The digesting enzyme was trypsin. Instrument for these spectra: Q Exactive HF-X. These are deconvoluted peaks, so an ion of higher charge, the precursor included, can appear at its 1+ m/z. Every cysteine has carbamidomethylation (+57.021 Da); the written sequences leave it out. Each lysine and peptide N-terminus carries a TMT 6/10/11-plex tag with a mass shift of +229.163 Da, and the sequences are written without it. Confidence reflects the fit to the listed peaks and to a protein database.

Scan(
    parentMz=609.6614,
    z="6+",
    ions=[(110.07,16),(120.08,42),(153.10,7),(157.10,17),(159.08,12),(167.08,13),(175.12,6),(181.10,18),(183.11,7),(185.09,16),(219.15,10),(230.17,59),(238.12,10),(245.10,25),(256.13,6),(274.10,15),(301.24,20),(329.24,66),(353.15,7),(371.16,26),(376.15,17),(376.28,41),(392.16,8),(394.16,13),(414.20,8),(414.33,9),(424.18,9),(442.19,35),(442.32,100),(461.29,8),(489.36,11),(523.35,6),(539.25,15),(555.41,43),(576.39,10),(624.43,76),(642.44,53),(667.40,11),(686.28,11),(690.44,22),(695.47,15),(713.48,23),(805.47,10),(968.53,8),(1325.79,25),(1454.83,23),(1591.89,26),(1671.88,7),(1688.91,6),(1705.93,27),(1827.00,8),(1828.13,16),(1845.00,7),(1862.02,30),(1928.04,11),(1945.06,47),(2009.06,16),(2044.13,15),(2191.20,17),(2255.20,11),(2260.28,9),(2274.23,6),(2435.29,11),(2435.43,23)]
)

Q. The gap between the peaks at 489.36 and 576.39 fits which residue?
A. Difference 87.03, in line with serine (S) (residue mass 87.03).

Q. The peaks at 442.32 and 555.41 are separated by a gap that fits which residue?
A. Taking the difference yields 113.09, in agreement with leucine or isoleucine (L/I), residue mass 113.08.

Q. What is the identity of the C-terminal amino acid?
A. Lysine, written K.

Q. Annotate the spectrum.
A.
m/z 376.28: y1
m/z 489.36: y2
m/z 576.39: y3
m/z 690.44: y4
m/z 805.47: y5
m/z 968.53: y6
m/z 1325.79: y7
m/z 1454.83: y8
m/z 1591.89: y9
m/z 1705.93: y10
m/z 1862.02: y12
m/z 2009.06: y13
m/z 2255.20: y15
m/z 329.24: b1
m/z 442.32: b2
m/z 555.41: b3
m/z 642.44: b4
m/z 713.48: b5
m/z 1688.91: y10-NH3
m/z 1845.00: y12-NH3
m/z 1945.06: y13-CH4SO
m/z 2044.13: y14-CH4SO
m/z 2191.20: y15-CH4SO
m/z 2435.29: y17-CH4SO
m/z 624.43: b4-H2O
m/z 695.47: b5-H2O
m/z 301.24: a1
m/z 414.33: a2
m/z 157.10: internal GV
m/z 159.08: internal SA
m/z 167.08: internal PS-H2O
m/z 185.09: internal PS
m/z 238.12: internal SAP-H2O
m/z 245.10: internal PM[Oxidation]
m/z 256.13: internal SAP
m/z 274.10: internal SAD
m/z 371.16: internal PSAD
m/z 392.16: internal PM[Oxidation]F
m/z 442.19: internal PSADA
m/z 539.25: internal PSADAP
m/z 110.07: immonium H
m/z 120.08: immonium F
m/z 230.17: cleaved tag

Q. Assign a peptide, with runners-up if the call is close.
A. VIISAPSADAPM[Oxidation]FVM[Oxidation]GVNHEKYDNSLK, secure

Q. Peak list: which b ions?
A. b1, b2, b3, b4 and b5.

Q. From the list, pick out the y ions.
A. y1, y2, y3, y4, y5, y6, y7, y8, y9, y10, y12, y13 and y15.